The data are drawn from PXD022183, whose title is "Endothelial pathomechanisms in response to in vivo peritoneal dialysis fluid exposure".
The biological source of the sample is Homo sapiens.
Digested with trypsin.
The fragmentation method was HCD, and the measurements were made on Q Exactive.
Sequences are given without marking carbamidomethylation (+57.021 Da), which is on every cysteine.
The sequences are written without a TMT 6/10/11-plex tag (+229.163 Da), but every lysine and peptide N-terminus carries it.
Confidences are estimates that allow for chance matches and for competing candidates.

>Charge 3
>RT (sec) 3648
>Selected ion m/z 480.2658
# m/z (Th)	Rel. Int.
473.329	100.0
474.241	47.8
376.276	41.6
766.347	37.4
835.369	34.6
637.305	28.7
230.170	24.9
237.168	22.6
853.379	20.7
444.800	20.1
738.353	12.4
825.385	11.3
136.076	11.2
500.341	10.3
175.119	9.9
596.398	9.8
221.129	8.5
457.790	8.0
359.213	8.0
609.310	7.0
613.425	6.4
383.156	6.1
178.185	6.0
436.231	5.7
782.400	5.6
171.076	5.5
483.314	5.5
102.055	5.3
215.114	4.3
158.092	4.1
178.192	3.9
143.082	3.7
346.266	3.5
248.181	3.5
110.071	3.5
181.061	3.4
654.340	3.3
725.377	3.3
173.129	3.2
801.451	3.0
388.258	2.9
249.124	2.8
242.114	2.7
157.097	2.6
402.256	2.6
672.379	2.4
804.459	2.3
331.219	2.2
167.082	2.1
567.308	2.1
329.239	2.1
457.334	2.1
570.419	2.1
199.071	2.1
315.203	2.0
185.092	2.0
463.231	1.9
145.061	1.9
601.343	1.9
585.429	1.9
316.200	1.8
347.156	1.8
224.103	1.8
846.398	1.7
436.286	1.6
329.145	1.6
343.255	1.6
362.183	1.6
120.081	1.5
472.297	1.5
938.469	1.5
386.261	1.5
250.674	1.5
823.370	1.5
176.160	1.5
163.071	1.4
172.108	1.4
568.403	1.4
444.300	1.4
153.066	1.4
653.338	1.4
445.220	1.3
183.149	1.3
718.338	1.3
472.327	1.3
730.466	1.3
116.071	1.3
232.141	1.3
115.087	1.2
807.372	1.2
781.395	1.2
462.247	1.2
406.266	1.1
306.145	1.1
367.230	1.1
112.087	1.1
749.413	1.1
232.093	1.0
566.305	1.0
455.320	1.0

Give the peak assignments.
376.276 y1
473.329 y2
237.168 y2²⁺
359.213 b1
474.241 b2
637.305 b3
766.347 b4
853.379 b5
455.320 y2-H2O
568.403 y3-H2O
835.369 b5-H2O
331.219 a1
609.310 a3
738.353 a4
825.385 a5
102.055 immonium E
136.076 immonium Y
230.170 cleaved tag

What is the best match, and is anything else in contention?
EDYESLPK
Assignment confidence: 99%

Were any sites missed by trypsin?
Zero.